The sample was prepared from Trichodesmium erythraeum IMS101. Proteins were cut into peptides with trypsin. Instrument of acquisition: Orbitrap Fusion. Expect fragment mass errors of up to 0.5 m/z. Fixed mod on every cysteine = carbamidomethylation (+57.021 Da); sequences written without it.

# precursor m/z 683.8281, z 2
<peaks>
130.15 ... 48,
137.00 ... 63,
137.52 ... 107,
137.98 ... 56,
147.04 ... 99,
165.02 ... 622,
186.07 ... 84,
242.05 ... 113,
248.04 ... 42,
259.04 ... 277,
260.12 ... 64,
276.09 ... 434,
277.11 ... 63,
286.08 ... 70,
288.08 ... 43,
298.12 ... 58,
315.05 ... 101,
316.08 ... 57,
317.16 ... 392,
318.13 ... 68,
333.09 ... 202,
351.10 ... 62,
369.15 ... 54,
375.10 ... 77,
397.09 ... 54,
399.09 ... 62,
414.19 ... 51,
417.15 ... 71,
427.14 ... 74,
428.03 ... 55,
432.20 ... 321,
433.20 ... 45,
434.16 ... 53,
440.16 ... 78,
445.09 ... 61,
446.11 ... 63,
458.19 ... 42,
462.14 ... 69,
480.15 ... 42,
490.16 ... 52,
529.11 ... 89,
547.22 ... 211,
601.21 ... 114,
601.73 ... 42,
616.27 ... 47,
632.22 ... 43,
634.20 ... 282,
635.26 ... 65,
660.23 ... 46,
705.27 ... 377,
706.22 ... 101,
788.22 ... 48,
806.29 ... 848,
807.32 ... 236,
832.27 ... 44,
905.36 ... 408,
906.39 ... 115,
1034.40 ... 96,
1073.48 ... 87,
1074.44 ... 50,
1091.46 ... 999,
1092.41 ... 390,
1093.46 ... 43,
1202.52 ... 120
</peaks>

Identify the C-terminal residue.
Residue: lysine (K).

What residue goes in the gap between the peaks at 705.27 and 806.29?
The residue matching the gap of 101.02 is threonine (T), residue mass 101.05.

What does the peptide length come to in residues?
The peptide is 13 residues long.

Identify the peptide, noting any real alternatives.
FQGEVTASDDGIK
Estimated probability: 0.99
Other candidates: none

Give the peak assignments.
y1 = 147.04; y2 = 260.12; y3 = 317.16; y4 = 432.20; y5 = 547.22; y6 = 634.20; y7 = 705.27; y8 = 806.29; y9 = 905.36; y10 = 1034.40; y11 = 1091.46; b2 = 276.09; b3 = 333.09; b4 = 462.14; y2-H2O = 242.05; y4-H2O = 414.19; y5-H2O = 529.11; y6-H2O = 616.27; y8-H2O = 788.22; y11-H2O = 1073.48; y12-H2O^2 = 601.21; b2-NH3 = 259.04; b3-H2O = 315.05; b4-NH3 = 445.09; a2 = 248.04; a4 = 434.16; y12-NH3 or b12-H2O = 1202.52; y4 isotope = 433.20; y6 isotope = 635.26; y7 isotope = 706.22; y8 isotope = 807.32; y9 isotope = 906.39; y11 isotope = 1092.41